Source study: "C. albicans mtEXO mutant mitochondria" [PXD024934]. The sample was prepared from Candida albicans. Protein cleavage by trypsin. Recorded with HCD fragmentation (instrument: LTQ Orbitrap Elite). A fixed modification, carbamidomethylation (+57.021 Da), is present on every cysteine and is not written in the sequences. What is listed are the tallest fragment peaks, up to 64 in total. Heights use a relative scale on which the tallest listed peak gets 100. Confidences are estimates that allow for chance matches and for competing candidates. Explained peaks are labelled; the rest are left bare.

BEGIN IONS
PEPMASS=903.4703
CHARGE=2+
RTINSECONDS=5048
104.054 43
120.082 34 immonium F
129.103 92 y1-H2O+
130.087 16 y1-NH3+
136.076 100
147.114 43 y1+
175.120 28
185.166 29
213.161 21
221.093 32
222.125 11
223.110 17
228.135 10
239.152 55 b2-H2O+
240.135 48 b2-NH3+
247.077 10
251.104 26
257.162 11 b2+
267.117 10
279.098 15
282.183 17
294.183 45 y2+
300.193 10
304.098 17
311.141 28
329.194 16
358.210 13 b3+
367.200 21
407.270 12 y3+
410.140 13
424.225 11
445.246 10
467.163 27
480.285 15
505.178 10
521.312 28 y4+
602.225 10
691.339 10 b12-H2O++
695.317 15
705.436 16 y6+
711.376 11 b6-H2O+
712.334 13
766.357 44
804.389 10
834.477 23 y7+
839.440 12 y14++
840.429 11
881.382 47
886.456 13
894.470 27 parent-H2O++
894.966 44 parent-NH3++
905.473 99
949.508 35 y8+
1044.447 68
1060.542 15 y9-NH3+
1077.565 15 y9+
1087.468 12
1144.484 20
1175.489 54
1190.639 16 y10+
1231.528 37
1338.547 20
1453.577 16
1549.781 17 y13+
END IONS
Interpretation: QKTEELQN(+0.98)EAINLFK - 99%
Mods: deamidation on N8
Chemical formula: C79H128N20O28
Calculated monoisotopic mass: 1804.9207 Da
Protein match: Heat shock protein SSC1, mitochondrial (SSC1, P83784)
Organism: Candida albicans
Observed mass: 1804.926 Da
Residues the ladder does not order: A10-I11